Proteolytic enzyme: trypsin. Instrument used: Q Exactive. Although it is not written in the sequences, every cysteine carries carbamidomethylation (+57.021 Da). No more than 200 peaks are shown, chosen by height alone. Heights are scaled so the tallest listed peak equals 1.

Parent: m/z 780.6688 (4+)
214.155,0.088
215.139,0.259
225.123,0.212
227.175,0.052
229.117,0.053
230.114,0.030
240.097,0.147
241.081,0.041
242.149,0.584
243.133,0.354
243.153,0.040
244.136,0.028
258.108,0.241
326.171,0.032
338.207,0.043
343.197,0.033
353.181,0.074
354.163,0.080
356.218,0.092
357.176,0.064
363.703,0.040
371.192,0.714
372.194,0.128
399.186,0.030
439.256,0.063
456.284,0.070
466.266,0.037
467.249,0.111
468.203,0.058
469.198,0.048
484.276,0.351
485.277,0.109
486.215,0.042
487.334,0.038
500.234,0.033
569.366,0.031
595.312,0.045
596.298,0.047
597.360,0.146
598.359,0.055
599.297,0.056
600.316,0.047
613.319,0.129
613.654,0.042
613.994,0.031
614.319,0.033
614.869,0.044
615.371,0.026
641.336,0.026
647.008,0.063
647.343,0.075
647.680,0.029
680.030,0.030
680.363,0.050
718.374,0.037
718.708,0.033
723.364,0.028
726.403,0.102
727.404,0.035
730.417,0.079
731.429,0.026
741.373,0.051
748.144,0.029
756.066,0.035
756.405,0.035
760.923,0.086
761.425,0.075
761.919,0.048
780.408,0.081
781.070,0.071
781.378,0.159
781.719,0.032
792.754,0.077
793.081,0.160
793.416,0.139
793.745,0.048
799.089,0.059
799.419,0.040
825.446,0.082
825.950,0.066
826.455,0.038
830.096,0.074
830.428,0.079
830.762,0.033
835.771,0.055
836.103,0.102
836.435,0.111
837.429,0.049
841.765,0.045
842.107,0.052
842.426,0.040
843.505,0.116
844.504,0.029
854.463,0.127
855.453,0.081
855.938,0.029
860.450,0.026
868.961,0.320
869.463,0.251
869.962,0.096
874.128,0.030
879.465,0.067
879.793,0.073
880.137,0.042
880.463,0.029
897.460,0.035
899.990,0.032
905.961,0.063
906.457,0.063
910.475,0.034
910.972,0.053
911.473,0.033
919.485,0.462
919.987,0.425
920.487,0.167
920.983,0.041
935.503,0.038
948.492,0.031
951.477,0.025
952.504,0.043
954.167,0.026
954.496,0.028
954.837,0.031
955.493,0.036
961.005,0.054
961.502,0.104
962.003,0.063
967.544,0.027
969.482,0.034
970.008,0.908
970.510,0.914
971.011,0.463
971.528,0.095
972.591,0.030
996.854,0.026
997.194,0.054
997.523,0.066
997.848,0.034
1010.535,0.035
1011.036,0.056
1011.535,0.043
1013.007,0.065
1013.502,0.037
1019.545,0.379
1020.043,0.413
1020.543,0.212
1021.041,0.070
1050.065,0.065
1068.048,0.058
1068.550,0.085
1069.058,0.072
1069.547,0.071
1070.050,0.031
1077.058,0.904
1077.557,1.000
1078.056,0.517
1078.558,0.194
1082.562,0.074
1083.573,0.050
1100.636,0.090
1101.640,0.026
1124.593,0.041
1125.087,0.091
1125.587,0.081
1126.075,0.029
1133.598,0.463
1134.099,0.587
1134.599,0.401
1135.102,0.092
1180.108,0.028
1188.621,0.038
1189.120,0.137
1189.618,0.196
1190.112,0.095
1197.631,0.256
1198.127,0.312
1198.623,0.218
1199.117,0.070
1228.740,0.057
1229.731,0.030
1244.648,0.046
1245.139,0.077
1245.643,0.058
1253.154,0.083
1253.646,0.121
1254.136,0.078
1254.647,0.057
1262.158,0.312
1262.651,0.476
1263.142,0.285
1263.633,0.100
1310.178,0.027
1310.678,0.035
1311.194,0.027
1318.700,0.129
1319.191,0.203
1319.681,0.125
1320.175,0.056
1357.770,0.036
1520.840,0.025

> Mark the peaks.
1077.557 y(18)^2+i | 970.510 y(16)^2+i | 970.008 y(16)^2 | 1077.058 y(18)^2 | 371.192 b(3) | 1134.099 y(19)^2+i | 242.149 b(2) | 1078.056 y(18)^2+2i | 1262.651 y(21)^2+i | 1133.598 y(19)^2 | 971.011 y(16)^2+2i | 919.485 y(15)^2 | 919.987 y(15)^2+i | 1020.043 y(17)^2+i | 1134.599 y(19)^2+2i | 1019.545 y(17)^2 | 243.133 int. EI | 484.276 b(4) | 868.961 y(14)^2 | 1198.127 y(20)^2+i | 1262.158 y(21)^2 | 1263.142 y(21)^2+2i | 215.139 int. EI-28 | 1197.631 y(20)^2 | 869.463 y(14)^2+i | 258.108 int. QE | 1198.623 y(20)^2+2i | 1020.543 y(17)^2+2i | 225.123 b(2)-17 | 1319.191 y(22)^2+i | 1189.618 y(20)-17^2+i | 1078.558 y(18)^2+3i | 920.487 y(15)^2+2i | 240.097 int. QE-18 | 597.360 b(5) | 1189.120 y(20)-17^2 | 1318.700 y(22)^2 | 613.319 y(15)^3 | 372.194 b(3)+i | 854.463 b(7) | 1319.681 y(22)^2+2i | 1253.646 y(21)-18^2+i | 843.505 y(7) | 467.249 b(4)-17 | 485.277 b(4)+i | 961.502 y(16)-17^2 | 726.403 b(6) | 1263.633 y(21)^2+3i | 869.962 y(14)^2+2i | 1190.112 y(20)-17^2+2i | 356.218 int. EII | 1135.102 y(19)^2+3i | 1125.087 y(19)-17^2 | 1100.636 y(9) | 214.155 a(2) | 760.923 y(12)^2 | 1068.550 y(18)-17^2 | 1253.154 y(21)-18^2 | 825.446 y(13)^2 | 1125.587 y(19)-17^2+i | 354.163 b(3)-17 | 730.417 y(6) | 761.425 y(12)^2+i | 647.343 y(16)^3+i | 353.181 b(3)-18 | 1082.562 b(9) | 879.793 y(22)^3+i | 1069.058 y(18)-17^2+i | 456.284 a(4) | 1199.117 y(20)^2+3i | 1021.041 y(17)^2+3i | 879.465 y(22)^3 | 825.950 y(13)^2+i | 357.176 int. QLD | 647.008 y(16)^3 | 962.003 y(16)-17^2+i | 1068.048 y(18)-18^2 | 1228.740 y(10) | 1320.175 y(22)^2+3i | 1011.036 y(17)-17^2 | 598.359 b(5)+i | 961.005 y(16)-18^2 | 229.117 int. LD | 910.972 y(15)-17^2 | 227.175 int. II | 842.107 y(21)^3+i | 680.363 y(17)^3+i | 1083.573 b(9)+i | 841.765 y(21)^3 | 614.869 y(10)^2 | 338.207 int. EII-18 | 1011.535 y(17)-17^2+i | 613.654 y(15)^3+i | 1124.593 y(19)-18^2 | 920.983 y(15)^2+3i | 243.153 b(2)+i | 826.455 y(13)^2+2i | 487.334 y(4) | 1188.621 y(20)-18^2 | 718.374 y(18)^3 | 466.266 b(4)-18 | 1357.770 y(11) | 1010.535 y(17)-18^2 | 727.404 b(6)+i | 756.066 y(19)^3 | 1310.678 y(22)-17^2+i | 756.405 y(19)^3+i | 910.475 y(15)-18^2 | 718.708 y(18)^3+i | 343.197 a(3) | 911.473 y(15)-17^2+i | 569.366 a(5) | 613.994 y(15)^3+2i | 230.114 int. QE-28 | 680.030 y(17)^3 | 647.680 y(16)^3+2i | 844.504 y(7)+i | 244.136 int. EI+i | 967.544 b(8) | 1310.178 y(22)-17^2 | 860.450 y(14)-17^2 | 615.371 y(10)^2+i | 1101.640 y(9)+i | 1520.840 y(12)

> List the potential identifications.
IQEIIEQLDVTTSEYEKEKLNERLAK
Conf.: confident